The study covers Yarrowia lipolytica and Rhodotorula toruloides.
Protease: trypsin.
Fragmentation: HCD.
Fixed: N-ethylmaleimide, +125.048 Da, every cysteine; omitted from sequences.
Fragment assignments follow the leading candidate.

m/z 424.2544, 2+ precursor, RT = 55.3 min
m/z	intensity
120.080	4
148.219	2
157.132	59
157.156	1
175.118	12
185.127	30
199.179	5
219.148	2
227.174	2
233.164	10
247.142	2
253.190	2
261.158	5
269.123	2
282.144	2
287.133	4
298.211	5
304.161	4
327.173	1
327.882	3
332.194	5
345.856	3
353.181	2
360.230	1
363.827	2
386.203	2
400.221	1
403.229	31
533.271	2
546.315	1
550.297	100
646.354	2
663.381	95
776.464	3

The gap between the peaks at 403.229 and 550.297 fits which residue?
The two peaks differ by 147.068; this matches phenylalanine (F), residue mass 147.068.

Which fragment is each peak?
120.080: imm(F)
157.132: a2
175.118: y1
185.127: b2
199.179: int(LI-28)
219.148: int(FV-28)
227.174: int(LI)
233.164: int(IF-28)
247.142: int(FV)
261.158: int(IF)
287.133: y2-17
298.211: b3
304.161: y2
332.194: y5^2+
360.230: int(IFV)
386.203: y3-17
403.229: y3
533.271: y4-17
550.297: y4
646.354: y5-17
663.381: y5
776.464: y6

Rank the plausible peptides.
ALIFVER
Reliability: confident, 99%